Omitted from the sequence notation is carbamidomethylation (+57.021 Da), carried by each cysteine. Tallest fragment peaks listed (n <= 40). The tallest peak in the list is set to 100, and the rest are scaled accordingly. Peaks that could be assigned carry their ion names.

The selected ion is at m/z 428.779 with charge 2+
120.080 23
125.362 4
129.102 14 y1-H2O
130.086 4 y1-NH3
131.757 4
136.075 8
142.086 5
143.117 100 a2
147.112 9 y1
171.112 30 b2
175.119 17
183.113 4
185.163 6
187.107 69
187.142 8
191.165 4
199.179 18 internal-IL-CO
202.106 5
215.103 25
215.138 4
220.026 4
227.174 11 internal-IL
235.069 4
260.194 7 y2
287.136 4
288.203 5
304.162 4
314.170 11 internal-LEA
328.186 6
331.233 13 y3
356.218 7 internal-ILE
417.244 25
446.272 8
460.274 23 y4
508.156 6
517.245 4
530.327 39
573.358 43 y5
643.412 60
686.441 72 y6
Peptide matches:
* AVILEALK [99%]
Formula: C40H73N9O11; Calculated monoisotopic mass: 855.5430 Da; Bonds covered: 6 of 7; Source protein: Exosome complex component RRP45 (exos-9, Q20128); Position in protein: 12-19; Protein's organism: Caenorhabditis elegans; Observed mass: 855.543 Da

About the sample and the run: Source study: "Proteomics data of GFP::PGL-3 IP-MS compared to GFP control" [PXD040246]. Sample: Caenorhabditis elegans. The sample: material: embryos; treatment: heat stress (26 °C); extract: GFP-Trap immunoprecipitation. Cleaved with trypsin. These are HCD spectra acquired on Orbitrap Exploris 480.